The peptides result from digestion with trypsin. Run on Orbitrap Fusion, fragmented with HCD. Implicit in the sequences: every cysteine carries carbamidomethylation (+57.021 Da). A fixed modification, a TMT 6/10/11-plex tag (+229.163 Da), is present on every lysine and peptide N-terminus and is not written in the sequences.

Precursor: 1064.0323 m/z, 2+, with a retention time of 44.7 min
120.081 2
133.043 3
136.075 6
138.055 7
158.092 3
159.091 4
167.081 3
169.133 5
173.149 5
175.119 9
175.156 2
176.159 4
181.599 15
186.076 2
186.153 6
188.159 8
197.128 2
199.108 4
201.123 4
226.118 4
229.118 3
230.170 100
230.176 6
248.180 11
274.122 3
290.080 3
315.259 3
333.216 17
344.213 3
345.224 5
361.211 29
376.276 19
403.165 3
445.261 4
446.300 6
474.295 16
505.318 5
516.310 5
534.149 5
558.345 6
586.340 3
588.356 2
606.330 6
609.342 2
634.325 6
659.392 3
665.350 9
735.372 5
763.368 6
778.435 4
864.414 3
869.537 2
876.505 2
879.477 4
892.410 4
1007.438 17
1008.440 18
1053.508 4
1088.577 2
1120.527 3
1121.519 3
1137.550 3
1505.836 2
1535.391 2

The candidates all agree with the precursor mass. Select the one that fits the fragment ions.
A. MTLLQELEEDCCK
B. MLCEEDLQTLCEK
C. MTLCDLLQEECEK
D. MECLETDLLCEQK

Answer: B
b and y ions matched in the spectrum: 2 for A, 12 for B, 5 for C and 4 for D.

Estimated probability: 99%
Peak identities: 376.28 is y_1 +K, 505.32 is y_2 +E, 665.35 is y_3 +C, 778.44 is y_4 +L, 879.48 is y_5 +T, 361.21 is b_1 +M, 474.30 is b_2 +L, 634.33 is b_3 +C, 763.37 is b_4 +E, 892.41 is b_5 +E, 1007.44 is b_6 +D, 1120.53 is b_7 +L, 333.22 is a_1, 446.30 is a_2, 606.33 is a_3, 735.37 is a_4, 864.41 is a_5, 403.17 is int(LCE), 534.15 is int(CEED), 133.04 is immonium C(cam), 230.17 is cleaved tag, 1008.44 is b_6 iso1